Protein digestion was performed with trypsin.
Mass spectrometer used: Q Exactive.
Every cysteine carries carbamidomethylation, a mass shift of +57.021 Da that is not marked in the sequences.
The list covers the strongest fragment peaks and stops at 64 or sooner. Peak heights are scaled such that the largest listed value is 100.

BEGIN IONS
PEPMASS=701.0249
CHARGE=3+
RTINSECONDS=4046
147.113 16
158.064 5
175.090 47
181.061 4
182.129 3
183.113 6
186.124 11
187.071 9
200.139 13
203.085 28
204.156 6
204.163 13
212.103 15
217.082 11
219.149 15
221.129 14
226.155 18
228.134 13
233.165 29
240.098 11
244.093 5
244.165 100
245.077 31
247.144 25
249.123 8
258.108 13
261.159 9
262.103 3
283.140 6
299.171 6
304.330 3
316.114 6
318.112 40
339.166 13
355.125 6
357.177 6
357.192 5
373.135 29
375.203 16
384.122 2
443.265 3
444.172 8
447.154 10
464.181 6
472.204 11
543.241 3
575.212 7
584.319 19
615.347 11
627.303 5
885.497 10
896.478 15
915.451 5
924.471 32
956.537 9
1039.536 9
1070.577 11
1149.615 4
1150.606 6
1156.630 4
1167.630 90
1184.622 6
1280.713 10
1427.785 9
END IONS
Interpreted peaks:
147.113  y1
175.090  a2
187.071  int. AD
200.139  int. QV-CO
203.085  b2
212.103  int. PN
217.082  int. DE-CO
219.149  int. VF-CO
226.155  y2-H2O
228.134  int. QV
233.165  int. FI-CO
240.098  int. EQ-H2O
244.165  y2
245.077  int. DE
247.144  int. VF
258.108  int. EQ
261.159  int. FI
283.140  int. PNA
316.114  int. ADE
318.112  b3
339.166  int. EQV-H2O
355.125  int. DEQ-H2O
357.177  int. EQV
373.135  int. DEQ
375.203  int. QVF
444.172  int. ADEQ
447.154  b4
472.204  int. DEQV
575.212  b5
584.319  y11++
627.303  int. PNAGMR
885.497  y8
956.537  y9
1070.577  y10
1149.615  y11-H2O
1150.606  y11-NH3
1167.630  y11
1280.713  y12
1427.785  y13
Best hit: MADEQVFIPNAGMRPTVPK 99%
Chemical formula: C92H149N25O27S2; Calculated monoisotopic mass: 2100.0496 Da; Mass error: +1.5 ppm; Matched intensity: 80%; Backbone bonds with an ion: 12 of 18; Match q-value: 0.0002; Measured neutral mass: 2100.053 Da; Residues the ladder does not order: M1-A2, G12-V17